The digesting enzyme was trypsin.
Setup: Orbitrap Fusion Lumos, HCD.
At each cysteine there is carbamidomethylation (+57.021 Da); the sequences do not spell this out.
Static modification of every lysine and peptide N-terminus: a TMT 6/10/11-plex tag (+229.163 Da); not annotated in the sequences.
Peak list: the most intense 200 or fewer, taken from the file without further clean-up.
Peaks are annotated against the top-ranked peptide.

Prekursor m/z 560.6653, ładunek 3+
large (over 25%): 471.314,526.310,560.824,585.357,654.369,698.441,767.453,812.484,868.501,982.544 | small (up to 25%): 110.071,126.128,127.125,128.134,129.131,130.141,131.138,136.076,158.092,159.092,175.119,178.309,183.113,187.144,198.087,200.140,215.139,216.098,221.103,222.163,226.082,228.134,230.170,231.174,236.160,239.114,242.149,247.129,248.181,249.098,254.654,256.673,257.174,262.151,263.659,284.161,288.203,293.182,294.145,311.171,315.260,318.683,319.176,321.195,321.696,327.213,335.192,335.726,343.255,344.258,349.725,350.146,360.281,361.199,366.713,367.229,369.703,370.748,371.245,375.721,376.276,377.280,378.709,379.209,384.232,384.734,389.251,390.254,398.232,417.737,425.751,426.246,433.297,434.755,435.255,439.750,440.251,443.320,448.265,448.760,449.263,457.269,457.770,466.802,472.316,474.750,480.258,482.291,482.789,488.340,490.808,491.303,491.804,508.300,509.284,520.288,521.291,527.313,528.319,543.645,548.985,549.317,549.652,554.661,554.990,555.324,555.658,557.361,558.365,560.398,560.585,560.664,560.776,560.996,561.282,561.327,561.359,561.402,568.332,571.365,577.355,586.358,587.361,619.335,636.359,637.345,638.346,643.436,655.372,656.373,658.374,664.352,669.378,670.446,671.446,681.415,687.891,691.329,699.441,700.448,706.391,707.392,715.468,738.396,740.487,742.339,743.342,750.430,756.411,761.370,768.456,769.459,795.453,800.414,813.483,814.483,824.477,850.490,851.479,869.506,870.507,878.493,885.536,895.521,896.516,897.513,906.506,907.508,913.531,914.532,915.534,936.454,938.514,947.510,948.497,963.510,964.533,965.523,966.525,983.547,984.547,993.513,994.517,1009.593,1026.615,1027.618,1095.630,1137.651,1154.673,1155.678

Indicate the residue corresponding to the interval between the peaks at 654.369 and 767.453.
The residue mass of leucine or isoleucine (L/I) is 113.084, which matches the gap of 113.084.

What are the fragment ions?
110.071 -> imm. H, 126.128 -> reporter ion, 127.125 -> reporter ion, 128.134 -> reporter ion, 129.131 -> reporter ion, 130.141 -> reporter ion, 131.138 -> reporter ion, 158.092 -> y1-17, 175.119 -> y1, 187.144 -> int TL-28, 198.087 -> int NT-18, 200.140 -> int NL-28, 215.139 -> int TL, 216.098 -> int NT, 221.103 -> int HT-18, 228.134 -> int NL, 230.170 -> tag ion, 231.174 -> tag ion iso1, 239.114 -> int HT, 242.149 -> int LQ, 254.654 -> y4-18^2, 263.659 -> y4^2, 288.203 -> y2, 315.260 -> a1, 318.683 -> y5-18^2, 319.176 -> y5-17^2, 343.255 -> b1, 344.258 -> b1 iso1, 371.245 -> y3-18, 375.721 -> y6-17^2, 379.209 -> int LQH, 384.232 -> y6^2, 384.734 -> y6^2 iso1, 389.251 -> y3, 390.254 -> y3 iso1, 425.751 -> y7-18^2, 434.755 -> y7^2, 435.255 -> y7^2 iso1, 443.320 -> a2, 471.314 -> b2, 472.316 -> b2 iso1, 480.258 -> int TLQH, 508.300 -> y4-18, 509.284 -> y4-17, 526.310 -> y4, 527.313 -> y4 iso1, 528.319 -> y4 iso2, 554.661 -> p-18^3, 554.990 -> p-17^3, 555.324 -> p-17^3 iso1, 555.658 -> p-17^3 iso2, 557.361 -> a3, 558.365 -> a3 iso1, 560.664 -> p^3, 560.996 -> p^3 iso1, 568.332 -> b3-17, 585.357 -> b3, 586.358 -> b3 iso1, 587.361 -> b3 iso2, 636.359 -> y5-18, 637.345 -> y5-17, 638.346 -> y5-17 iso1, 654.369 -> y5, 655.372 -> y5 iso1, 656.373 -> y5 iso2, 670.446 -> a4, 671.446 -> a4 iso1, 681.415 -> b4-17, 687.891 -> b10-18^2, 698.441 -> b4, 699.441 -> b4 iso1, 700.448 -> b4 iso2, 750.430 -> y6-17, 767.453 -> y6, 768.456 -> y6 iso1, 769.459 -> y6 iso2, 795.453 -> b5-17, 812.484 -> b5, 813.483 -> b5 iso1, 814.483 -> b5 iso2, 850.490 -> y7-18, 851.479 -> y7-17, 868.501 -> y7, 869.506 -> y7 iso1, 870.507 -> y7 iso2, 885.536 -> a6, 895.521 -> b6-18, 913.531 -> b6, 914.532 -> b6 iso1, 915.534 -> b6 iso2, 964.533 -> y8-18, 965.523 -> y8-17, 966.525 -> y8-17 iso1, 982.544 -> y8, 983.547 -> y8 iso1, 984.547 -> y8 iso2, 1009.593 -> b7-17, 1026.615 -> b7, 1027.618 -> b7 iso1, 1095.630 -> y9, 1137.651 -> b8-17, 1154.673 -> b8, 1155.678 -> b8 iso1

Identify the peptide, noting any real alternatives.
* IQNLNTLQHTLR, probability 0.99